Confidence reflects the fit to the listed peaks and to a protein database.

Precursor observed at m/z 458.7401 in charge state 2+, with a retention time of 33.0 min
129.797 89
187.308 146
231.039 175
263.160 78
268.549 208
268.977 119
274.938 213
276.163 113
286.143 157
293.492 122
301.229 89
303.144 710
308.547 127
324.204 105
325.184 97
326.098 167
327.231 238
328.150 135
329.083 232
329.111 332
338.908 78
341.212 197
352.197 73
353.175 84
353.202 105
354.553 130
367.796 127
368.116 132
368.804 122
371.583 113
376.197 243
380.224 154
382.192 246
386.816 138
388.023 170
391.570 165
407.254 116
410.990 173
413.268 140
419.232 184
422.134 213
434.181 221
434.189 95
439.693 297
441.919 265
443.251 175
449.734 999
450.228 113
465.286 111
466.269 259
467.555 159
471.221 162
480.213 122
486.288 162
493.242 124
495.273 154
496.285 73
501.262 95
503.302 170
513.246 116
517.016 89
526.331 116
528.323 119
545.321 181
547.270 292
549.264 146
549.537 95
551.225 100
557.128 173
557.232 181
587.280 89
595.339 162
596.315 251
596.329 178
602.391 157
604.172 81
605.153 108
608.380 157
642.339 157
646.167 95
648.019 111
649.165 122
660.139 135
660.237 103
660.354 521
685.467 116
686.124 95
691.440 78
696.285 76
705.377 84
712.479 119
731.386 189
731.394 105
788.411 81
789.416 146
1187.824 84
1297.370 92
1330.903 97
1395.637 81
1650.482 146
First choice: QGALLMHF, 0.99
Calculated monoisotopic mass: 915.4637 Da; Mass error: +2.2 ppm; Bonds covered: 7 of 7; Species: Mus musculus; Neutral mass: 915.466 Da; Order not fixed by the main ion series: none
Matched peaks:
| m/z | ion |
|---|---|
| 303.144 | y2+ |
| 352.197 | b4-H2O+ |
| 376.197 | b7++ |
| 382.192 | int LMH |
| 434.189 | y3+ |
| 449.734 | p-H2O++ |
| 450.228 | p-NH3++ |
| 465.286 | b5-H2O+ |
| 466.269 | b5-NH3+ |
| 495.273 | int LLMH |
| 547.270 | y4+ |
| 596.329 | b6-H2O+ |
| 660.354 | y5+ |
| 731.394 | y6+ |
| 788.411 | y7+ |

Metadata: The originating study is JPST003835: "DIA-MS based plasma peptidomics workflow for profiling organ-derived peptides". Biological source: Mus musculus. The sample: material: plasma; extract: endogenous peptide extract. No protease step here; the peptides were measured undigested. The mass spectrometer was timsTOF HT.